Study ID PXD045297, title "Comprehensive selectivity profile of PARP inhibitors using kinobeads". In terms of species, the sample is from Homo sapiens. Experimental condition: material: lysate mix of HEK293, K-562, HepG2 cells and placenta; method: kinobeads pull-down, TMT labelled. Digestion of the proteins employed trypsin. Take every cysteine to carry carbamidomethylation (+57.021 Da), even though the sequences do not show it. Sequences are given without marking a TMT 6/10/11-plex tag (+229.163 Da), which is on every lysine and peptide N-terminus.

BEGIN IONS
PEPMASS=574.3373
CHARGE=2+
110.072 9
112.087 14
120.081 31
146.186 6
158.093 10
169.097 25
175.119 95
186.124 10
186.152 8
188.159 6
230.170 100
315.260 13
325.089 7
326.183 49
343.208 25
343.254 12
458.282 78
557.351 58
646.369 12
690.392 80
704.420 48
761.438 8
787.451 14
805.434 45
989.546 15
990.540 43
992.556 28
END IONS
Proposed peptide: LDVFTPAR (99%)
Modifications: only the fixed ones; Formula: C50[13C]4H87N12[15N]O14; Monoisotopic mass: 1146.6600 Da; Cleavages seen: 6 of 7; Protein: Mitogen-activated protein kinase 14 (MAPK14, Q16539); Taxon: Homo sapiens; Order not fixed by the main ion series: P6-A7
Peak annotations: y1 at 175.119 | y3 at 343.208 | y6 at 690.392 | b1 at 343.254 | b2 at 458.282 | b3 at 557.351 | b4 at 704.420 | y1-NH3 at 158.093 | y3-NH3 at 326.183 | b5-H2O at 787.451 | a1 at 315.260 | internal PA at 169.097 | imm. R-NH3 at 112.087 | imm. F at 120.081 | whole tag at 230.170